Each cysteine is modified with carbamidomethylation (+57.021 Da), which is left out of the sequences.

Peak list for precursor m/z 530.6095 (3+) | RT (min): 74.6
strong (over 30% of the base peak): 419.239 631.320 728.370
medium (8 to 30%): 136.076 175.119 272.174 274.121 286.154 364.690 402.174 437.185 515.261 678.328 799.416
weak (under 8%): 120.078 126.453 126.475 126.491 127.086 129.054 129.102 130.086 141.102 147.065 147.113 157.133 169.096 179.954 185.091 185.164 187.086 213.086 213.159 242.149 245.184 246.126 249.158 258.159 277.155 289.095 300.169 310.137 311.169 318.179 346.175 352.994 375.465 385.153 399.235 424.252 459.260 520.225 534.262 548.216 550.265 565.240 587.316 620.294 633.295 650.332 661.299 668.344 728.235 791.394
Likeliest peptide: LQCIYIAPPDPFR [99%]
Calculated mass: 1588.8072 Da; Error: -0.3 ppm; Explained intensity: 77%; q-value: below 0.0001; From protein: FAD synthase (SMACR_04888, A0A8S8ZGE1)
Fragment matches:
* 419.239 = y3+
* 728.370 = y6+
* 631.320 = y5+
* 678.328 = b5+
* 364.690 = y6++
* 136.076 = imm(Y)
* 402.174 = b3+
* 437.185 = internal-CIY
* 515.261 = b4+
* 175.119 = y1+
* 799.416 = y7+
* 274.121 = internal-CI
* 242.149 = b2+
* 120.078 = imm(F)
* 141.102 = internal-AP-CO
* 310.137 = internal-PPD
* 534.262 = y4+
* 246.126 = internal-CI-CO
* 650.332 = a5+
* 550.265 = internal-CIYI
* 385.153 = b3-NH3+
* 289.095 = internal-QC
* 277.155 = internal-IY
* 661.299 = b5-NH3+
* 565.240 = internal-QCIY
* 249.158 = internal-IY-CO
* 213.086 = internal-PD
* 169.096 = internal-AP
* 185.091 = internal-PD-CO

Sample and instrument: Sample species: Sordaria macrospora. Sample details: strain: R19027 (wild type); genotype: wild type; genome: PRJNA391581; material: mycelium; time: 7 days; medium: BMM liquid medium; method: trypsin digestion, pH 8. Proteins were subjected to digestion with trypsin.